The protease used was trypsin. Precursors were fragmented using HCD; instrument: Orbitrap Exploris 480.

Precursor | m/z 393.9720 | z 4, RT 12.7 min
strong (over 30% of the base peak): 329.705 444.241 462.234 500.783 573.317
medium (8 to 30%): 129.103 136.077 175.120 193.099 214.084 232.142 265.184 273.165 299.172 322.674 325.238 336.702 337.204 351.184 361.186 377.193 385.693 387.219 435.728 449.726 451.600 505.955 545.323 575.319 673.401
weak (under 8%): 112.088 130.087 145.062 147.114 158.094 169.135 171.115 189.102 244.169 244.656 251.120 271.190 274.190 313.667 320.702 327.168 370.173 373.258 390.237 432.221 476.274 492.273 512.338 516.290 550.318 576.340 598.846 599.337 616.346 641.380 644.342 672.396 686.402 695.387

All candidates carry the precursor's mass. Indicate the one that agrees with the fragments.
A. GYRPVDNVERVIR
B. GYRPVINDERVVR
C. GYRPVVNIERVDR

Best fit: B
Per candidate, the matched b and y ions number 9 for A, 16 for B and 12 for C.

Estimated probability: 99%
Peak annotations: imm. R-NH3 (112.088), imm. Y (136.077), y1-NH3 (158.094), y1 (175.120), b3 2+ (189.102), a2 (193.099), y4 2+ (265.184), y2 (274.190), y5-H2O 2+ (320.702), y5 2+ (329.705), y3 (373.258), b3 (377.193), y6 2+ (387.219), y7-NH3 2+ (435.728), y7 2+ (444.241), b8-NH3 2+ (449.726), y11 3+ (451.600), y8-NH3 2+ (492.273), y8 2+ (500.783), y12 3+ (505.955), y4-NH3 (512.338), a5 (545.323), y9 2+ (550.318), b5 (573.317), y10 2+ (598.846), y5-NH3 (641.380), b6 (686.402)